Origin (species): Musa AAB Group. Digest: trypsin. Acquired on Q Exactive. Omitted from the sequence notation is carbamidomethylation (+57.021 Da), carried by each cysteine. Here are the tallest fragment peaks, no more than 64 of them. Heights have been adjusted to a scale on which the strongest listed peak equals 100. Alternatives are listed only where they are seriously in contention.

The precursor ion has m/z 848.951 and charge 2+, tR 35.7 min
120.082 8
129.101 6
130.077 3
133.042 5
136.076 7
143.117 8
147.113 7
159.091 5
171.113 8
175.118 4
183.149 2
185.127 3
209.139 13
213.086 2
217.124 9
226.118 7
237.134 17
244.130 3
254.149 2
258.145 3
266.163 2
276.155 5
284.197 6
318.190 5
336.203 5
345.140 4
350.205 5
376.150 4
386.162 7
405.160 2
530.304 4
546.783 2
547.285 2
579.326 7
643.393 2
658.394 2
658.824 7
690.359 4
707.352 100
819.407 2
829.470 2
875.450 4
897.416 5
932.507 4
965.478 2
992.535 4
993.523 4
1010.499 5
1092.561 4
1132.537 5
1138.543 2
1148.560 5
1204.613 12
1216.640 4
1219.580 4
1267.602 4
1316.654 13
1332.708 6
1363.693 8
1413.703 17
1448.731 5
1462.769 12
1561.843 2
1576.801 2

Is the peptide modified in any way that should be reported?
No, there is none to report.

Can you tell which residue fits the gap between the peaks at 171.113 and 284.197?
A residue mass of 113.084, that of leucine or isoleucine (L/I), matches the observed gap of 113.084.

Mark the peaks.
ion	m/z
y1 +K	147.113
y2 +E	276.155
y7	875.450
y9 +CI	1148.560
y10 +A	1219.580
y11 +P	1316.654
y11++	658.824
y12 +P	1413.703
y12++	707.352
b2 +GL	171.113
b3 +L	284.197
y1-H2O	129.101
y2-H2O	258.145
a2	143.117
C(cam) immonium	133.042

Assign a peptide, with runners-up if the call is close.
GLLPPACITQELQEK (0.99)
Another precursor seems to contribute: KVHLSAAPQCPFPDYWLGNALR/3 at m/z 847.43, with y1 175.118, y5 530.304, y6 643.393, y7 829.470, y8 992.535, b10 1092.561, y10 1204.613, y12 1448.731